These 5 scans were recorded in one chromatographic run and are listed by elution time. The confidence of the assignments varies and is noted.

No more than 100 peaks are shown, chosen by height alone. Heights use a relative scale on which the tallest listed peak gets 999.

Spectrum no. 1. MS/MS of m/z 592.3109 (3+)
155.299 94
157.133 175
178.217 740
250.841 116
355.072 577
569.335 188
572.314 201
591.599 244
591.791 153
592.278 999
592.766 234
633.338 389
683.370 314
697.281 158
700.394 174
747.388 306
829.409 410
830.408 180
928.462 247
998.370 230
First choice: KQSEVQEVVNPIM(ox)TR at M+1 - probable, 90%
PTMs: oxidation on M13
Elemental formula: C74H128N22O26S
Fragment ions:
b5	572.314
y5	633.338
y6	747.388
b7	829.409
b7 13C	830.408
b8	928.462

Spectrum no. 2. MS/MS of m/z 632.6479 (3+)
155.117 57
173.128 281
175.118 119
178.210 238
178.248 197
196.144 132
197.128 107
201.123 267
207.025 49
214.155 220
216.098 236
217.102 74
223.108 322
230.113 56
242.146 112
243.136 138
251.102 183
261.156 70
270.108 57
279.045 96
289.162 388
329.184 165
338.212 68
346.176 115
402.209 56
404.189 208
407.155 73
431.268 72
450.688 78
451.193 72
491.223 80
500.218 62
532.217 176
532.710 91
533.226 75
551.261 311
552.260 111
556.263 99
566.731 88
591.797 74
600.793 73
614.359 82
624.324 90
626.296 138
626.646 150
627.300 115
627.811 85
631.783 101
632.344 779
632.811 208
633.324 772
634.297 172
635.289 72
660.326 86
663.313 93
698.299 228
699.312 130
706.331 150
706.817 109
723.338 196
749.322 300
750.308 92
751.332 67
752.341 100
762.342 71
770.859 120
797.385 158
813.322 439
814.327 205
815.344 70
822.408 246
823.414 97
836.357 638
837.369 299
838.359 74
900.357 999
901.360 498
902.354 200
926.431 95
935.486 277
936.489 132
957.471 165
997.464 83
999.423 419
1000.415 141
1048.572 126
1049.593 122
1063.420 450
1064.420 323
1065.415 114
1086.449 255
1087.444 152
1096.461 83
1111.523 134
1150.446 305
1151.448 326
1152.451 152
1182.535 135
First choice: QILESAAANAEHNDGLNK at M+1 - confident, 99%
PTMs: none
Elemental formula: C78H127N25O30
Fragment ions:
a2	214.155
b2	242.146
y2	261.156
b3-NH3	338.212
y4	431.268
y10 2+	556.263
b6-H2O	624.324
p-NH3 3+	626.646
y6	660.326
y14 2+	706.331
b15-H2O 2+	752.341
y15-NH3 2+	762.342
y15 2+	770.859
y7	797.385
y8	926.431
y9	997.464
y10	1111.523
y11	1182.535

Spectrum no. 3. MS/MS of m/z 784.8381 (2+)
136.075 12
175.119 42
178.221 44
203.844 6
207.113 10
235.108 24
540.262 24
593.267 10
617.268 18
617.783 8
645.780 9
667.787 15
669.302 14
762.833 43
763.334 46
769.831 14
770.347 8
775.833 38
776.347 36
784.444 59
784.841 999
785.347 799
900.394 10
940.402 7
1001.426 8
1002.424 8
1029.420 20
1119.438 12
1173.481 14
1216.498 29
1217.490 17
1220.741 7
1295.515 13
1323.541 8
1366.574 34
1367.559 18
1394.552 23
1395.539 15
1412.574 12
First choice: YATPSSAAEEYMAR and a sodium ion in place of a proton (+21.982 Da), position not fixed by the fragments - possible, 40%
Fragment ions:
immonium Y	136.075
y1	175.119
a2	207.113
b2	235.108
y4	540.262
y11 2+	617.268
y12 2+	667.787
y5	669.302
p-H2O 2+	775.833
p 2+	784.841
p 2+ 13C	785.347
a10	1001.426
a10 13C	1002.424
b10	1029.420
y10-NH3	1119.438
y11-NH3	1216.498
b12	1323.541
b13	1394.552

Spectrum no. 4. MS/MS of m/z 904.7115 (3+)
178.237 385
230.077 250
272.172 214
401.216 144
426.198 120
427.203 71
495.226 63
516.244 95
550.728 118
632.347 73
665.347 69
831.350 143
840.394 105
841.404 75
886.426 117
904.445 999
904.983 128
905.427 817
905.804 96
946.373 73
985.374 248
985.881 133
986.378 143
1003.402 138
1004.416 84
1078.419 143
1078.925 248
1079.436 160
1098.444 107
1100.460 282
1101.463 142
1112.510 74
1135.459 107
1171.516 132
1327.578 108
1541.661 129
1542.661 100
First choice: DNLTLWSSSDADVDAPGDAEDDEPR and a sodium ion in place of a proton (+21.982 Da), position not fixed by the fragments - possible, 40%
Fragment ions:
b2	230.077
y2	272.172
y3	401.216
b4-H2O	426.198
b4-H2O 13C	427.203
y4	516.244
y10 2+	550.728
y7	831.350
y8	946.373
y19 2+	985.374
y19 2+ 13C	985.881
y19 2+ 13C2	986.378
y9	1003.402
y20 2+	1078.419
y20 2+ 13C	1078.925
y10	1100.460
y10 13C	1101.463
b14	1541.661
b14 13C	1542.661

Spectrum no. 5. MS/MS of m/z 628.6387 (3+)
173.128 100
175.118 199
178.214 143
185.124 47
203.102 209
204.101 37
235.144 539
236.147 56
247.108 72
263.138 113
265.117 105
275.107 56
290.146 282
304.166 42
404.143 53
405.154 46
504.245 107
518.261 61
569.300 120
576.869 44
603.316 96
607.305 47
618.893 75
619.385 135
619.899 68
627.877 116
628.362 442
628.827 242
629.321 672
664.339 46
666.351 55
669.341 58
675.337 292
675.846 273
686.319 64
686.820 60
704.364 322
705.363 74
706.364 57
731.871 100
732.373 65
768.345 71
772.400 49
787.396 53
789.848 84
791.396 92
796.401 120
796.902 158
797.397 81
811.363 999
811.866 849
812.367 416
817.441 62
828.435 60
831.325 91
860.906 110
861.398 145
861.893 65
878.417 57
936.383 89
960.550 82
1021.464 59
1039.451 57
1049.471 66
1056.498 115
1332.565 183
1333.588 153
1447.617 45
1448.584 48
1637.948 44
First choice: EYELPDGQIITVAEER, carrying a sodium ion in place of a proton (+21.982 Da) at an undetermined site - probable, 90%
Fragment ions:
y1	175.118
a2	265.117
b2-H2O	275.107
y2	304.166
b3-H2O	404.143
y4	504.245
y5	603.316
y12 2+	675.337
y6	704.364
y6 13C	705.363
y6 13C2	706.364
y13 2+	731.871
y13 2+ 13C	732.373
y14-H2O 2+	787.396
y14 2+	796.401
y14 2+ 13C	796.902
y14 2+ 13C2	797.397
y7	817.441
b8-H2O	936.383
b9-H2O	1049.471

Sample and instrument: The sample was prepared from Pyropia haitanensis. The study asks how the intertidal red alga Neoporphyra haitanensis responds at the protein level to desiccation and rehydration cycling. Thalli were air-dried to set relative water contents and then rehydrated. These runs compare fully hydrated thalli with thalli dried to 5% relative water content, using label-free proteomics. The sample: material: thalli; treatment: desiccation to 5% relative water content. The proteins were cleaved with trypsin. Instrument: Orbitrap Fusion Lumos; fragmentation: HCD.